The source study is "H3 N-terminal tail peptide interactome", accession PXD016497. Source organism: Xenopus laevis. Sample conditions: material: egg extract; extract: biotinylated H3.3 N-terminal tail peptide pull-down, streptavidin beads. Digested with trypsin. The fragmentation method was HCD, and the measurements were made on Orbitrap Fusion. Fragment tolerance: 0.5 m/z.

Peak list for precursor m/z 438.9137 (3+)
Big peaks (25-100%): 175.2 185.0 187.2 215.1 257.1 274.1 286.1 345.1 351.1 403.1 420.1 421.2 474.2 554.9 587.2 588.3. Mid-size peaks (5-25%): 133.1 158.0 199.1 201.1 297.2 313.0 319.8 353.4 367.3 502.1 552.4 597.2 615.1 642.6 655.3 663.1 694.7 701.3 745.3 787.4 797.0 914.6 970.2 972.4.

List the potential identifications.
{"TLDLDGIIAEVR": 0.99}

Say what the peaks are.
158.0 is y1-NH3; 175.2 is y1; 187.2 is a2; 215.1 is b2; 257.1 is y2-NH3; 274.1 is y2; 351.1 is y6^2+; 403.1 is y3; 421.2 is b8^2+; 474.2 is y4; 587.2 is y5; 597.2 is b6-H2O; 615.1 is b6

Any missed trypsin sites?
The peptide contains none.